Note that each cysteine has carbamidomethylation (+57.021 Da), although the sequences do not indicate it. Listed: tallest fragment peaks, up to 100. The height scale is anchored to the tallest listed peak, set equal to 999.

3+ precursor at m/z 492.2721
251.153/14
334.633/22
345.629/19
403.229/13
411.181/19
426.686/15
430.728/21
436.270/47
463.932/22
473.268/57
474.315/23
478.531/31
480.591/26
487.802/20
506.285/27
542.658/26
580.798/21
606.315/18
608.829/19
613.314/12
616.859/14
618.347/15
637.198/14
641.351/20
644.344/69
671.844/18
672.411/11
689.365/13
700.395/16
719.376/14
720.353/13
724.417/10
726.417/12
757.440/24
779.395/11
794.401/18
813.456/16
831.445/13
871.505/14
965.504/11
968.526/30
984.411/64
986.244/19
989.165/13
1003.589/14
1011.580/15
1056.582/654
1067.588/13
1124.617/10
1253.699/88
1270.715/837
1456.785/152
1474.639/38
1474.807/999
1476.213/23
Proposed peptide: GFK(+86.04)GELIHVFNK
Chance of being right: 0.85
Other possibilities: none of these, probability 0.15
Modifications: hydroxyisobutyrylation on K3 | Chemical formula: C70H107N17O18 | Calculated mass: 1473.7980 Da | Explained intensity: 75% | Cleavages seen: 7 of 11
Peak labels: {"IH internal": 251.153, "y11(3+)": 473.268, "y5": 644.344, "y11-H2O(2+)": 700.395, "y6": 757.440, "b7-H2O": 813.456, "b7": 831.445, "b8": 968.526, "y9": 1056.582, "b9": 1067.588, "y10-NH3": 1253.699, "y10": 1270.715, "parent": 1474.807}

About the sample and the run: The sample originates from Mus musculus. Experimental condition: material: kidney. Cleavage enzyme: trypsin. The mass spectrometer used for acquisition was timsTOF Pro. Fragment m/z values are singly charged equivalents where a charge could be assigned, and as recorded otherwise.